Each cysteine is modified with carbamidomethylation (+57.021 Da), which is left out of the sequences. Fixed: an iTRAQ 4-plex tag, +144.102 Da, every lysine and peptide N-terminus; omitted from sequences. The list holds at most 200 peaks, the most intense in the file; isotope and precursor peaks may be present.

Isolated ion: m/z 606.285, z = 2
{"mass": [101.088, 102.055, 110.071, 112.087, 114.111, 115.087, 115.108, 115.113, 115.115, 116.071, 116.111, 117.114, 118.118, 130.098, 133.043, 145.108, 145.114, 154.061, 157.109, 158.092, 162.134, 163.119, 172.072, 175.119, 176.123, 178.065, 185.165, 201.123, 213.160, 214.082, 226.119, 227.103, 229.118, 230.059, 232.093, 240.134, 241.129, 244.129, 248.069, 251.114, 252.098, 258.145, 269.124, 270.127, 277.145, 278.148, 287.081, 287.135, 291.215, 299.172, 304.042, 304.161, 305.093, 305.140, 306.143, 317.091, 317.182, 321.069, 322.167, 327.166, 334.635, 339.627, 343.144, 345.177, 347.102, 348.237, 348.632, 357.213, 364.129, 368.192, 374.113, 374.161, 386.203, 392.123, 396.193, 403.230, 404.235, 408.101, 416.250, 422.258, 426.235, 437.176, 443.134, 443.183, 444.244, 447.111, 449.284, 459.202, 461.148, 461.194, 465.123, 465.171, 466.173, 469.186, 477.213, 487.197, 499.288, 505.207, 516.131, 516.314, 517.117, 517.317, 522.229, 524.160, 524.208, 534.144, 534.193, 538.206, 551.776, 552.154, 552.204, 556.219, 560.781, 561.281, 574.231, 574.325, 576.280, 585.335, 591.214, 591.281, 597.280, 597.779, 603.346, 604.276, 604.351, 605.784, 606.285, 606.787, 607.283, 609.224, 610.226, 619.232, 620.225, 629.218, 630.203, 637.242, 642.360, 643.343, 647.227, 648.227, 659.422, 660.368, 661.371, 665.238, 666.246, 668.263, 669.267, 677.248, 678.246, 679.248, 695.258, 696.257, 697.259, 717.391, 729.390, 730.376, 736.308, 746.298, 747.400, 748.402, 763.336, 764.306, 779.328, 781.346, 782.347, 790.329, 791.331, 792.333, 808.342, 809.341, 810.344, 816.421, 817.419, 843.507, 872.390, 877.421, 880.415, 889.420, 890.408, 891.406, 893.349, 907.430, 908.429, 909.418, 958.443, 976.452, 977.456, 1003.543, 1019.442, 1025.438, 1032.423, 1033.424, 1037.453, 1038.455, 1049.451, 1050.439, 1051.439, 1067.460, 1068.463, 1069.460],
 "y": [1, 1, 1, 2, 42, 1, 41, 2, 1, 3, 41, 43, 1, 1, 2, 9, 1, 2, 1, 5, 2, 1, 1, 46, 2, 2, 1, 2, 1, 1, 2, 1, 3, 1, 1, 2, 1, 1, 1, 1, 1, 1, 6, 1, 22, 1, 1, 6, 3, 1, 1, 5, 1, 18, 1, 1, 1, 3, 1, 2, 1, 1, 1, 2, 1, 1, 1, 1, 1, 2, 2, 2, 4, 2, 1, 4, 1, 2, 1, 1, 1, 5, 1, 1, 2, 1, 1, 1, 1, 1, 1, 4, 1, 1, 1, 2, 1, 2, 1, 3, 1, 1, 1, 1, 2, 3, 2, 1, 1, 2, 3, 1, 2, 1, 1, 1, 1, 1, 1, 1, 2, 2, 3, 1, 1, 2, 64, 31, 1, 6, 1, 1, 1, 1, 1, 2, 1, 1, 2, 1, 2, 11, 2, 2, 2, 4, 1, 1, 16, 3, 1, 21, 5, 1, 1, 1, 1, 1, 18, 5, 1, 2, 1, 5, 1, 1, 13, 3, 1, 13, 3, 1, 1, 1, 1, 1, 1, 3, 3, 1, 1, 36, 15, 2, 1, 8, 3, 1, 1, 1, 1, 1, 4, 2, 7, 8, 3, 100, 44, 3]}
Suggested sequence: CCSGSLVER (very strong)
Mods: only the fixed ones
Chemical formula: C44[13C]3H82N15[15N]O17S2
Theoretical neutral mass: 1210.5556 Da
Intensity explained: 68%
Residues the ladder does not order: none
Peak assignments: {"102.055": "Imm-E", "112.087": "Imm-R-NH3", "114.111": "reporter", "115.108": "reporter", "115.113": "reporter", "115.115": "reporter", "116.111": "reporter", "117.114": "reporter", "118.118": "reporter isotope", "133.043": "Imm-C(cam)", "145.108": "intact tag", "157.109": "y_1-H2O", "158.092": "y_1-NH3", "175.119": "y_1", "176.123": "y_1 isotope", "185.165": "int LV-CO", "201.123": "int SL", "213.160": "int LV", "214.082": "int SGS-H2O", "229.118": "int VE", "230.059": "int CS-H2O", "232.093": "int SGS", "240.134": "int GSL-H2O", "248.069": "int CS", "258.145": "int GSL", "277.145": "a_1", "278.148": "a_1 isotope", "287.081": "int CSG-H2O", "287.135": "y_2-NH3", "304.161": "y_2", "305.093": "int CSG", "305.140": "b_1", "306.143": "b_1 isotope", "345.177": "int SGSL", "357.213": "int GSLV", "386.203": "y_3-NH3", "392.123": "int CSGS", "403.230": "y_3", "404.235": "y_3 isotope", "437.176": "a_2", "465.171": "b_2", "466.173": "b_2 isotope", "499.288": "y_4-NH3", "516.314": "y_4", "517.317": "y_4 isotope", "524.208": "a_3", "534.193": "b_3-H2O", "552.204": "b_3", "585.335": "y_5-H2O", "591.214": "b_4-H2O", "597.280": "prec-H2O 2+", "597.779": "prec-H2O 2+ isotope", "603.346": "y_5", "604.351": "y_5 isotope", "606.285": "prec 2+", "606.787": "prec 2+ isotope", "607.283": "prec 2+ 2nd isotope", "609.224": "b_4", "610.226": "b_4 isotope", "642.360": "y_6-H2O", "643.343": "y_6-NH3", "660.368": "y_6", "661.371": "y_6 isotope", "668.263": "a_5", "669.267": "a_5 isotope", "678.246": "b_5-H2O", "679.248": "b_5-H2O isotope", "696.257": "b_5", "697.259": "b_5 isotope", "729.390": "y_7-H2O", "730.376": "y_7-NH3", "747.400": "y_7", "748.402": "y_7 isotope", "781.346": "a_6", "782.347": "a_6 isotope", "791.331": "b_6-H2O", "792.333": "b_6-H2O isotope", "809.341": "b_6", "810.344": "b_6 isotope", "889.420": "y_8-H2O", "907.430": "y_8", "908.429": "y_8 isotope", "1019.442": "b_8-H2O", "1037.453": "b_8", "1038.455": "b_8 isotope"}

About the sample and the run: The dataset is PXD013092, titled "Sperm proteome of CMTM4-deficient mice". This one is from Mus musculus. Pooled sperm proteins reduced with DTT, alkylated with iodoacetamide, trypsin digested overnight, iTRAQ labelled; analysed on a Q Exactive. Recorded for this sample: material: sperm; itraq mix: Cmtm4 knockout and wild type. For digestion, trypsin was used. Instrument: Q Exactive.